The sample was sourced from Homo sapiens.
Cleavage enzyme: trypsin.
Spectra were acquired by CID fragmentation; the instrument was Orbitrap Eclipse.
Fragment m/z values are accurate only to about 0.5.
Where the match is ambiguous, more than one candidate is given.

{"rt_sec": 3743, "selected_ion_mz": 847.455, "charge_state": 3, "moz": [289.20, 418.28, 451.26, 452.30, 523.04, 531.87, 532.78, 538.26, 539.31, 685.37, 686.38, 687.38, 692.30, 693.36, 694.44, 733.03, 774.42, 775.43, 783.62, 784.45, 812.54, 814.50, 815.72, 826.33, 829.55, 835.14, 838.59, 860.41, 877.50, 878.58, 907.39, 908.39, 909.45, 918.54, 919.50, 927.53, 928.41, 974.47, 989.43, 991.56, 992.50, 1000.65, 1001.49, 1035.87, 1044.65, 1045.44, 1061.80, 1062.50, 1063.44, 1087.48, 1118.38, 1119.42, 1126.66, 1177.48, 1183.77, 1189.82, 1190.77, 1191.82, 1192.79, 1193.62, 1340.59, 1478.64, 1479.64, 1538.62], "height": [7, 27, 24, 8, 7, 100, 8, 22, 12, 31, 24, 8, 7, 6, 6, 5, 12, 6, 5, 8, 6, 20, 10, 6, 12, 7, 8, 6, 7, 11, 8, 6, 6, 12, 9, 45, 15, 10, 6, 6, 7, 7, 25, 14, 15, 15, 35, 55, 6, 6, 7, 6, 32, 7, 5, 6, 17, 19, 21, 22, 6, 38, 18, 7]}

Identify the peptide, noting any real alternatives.
[TMTpro]-IPTNDELLYDPEK[TMTpro]DNR (0.99)

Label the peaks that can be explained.
289.20 y2 | 418.28 b1 | 531.87 y6 2+ | 974.47 b6 | 1044.65 y6-H2O | 1061.80 y15 2+ | 1062.50 y6 | 1063.44 y6 isotope | 1087.48 b7 | 1126.66 b14 2+ | 1177.48 y7 | 1340.59 y8 | 1478.64 b10 | 1479.64 b10 isotope

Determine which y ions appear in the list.
y2, y6, y7, y8 and y15.

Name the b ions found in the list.
b1, b6, b7, b10 and b14.

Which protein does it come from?
E2F-associated phosphoprotein (EAPP, Q56P03), residues 131 to 146.

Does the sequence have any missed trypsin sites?
Missed sites: 1, after K13.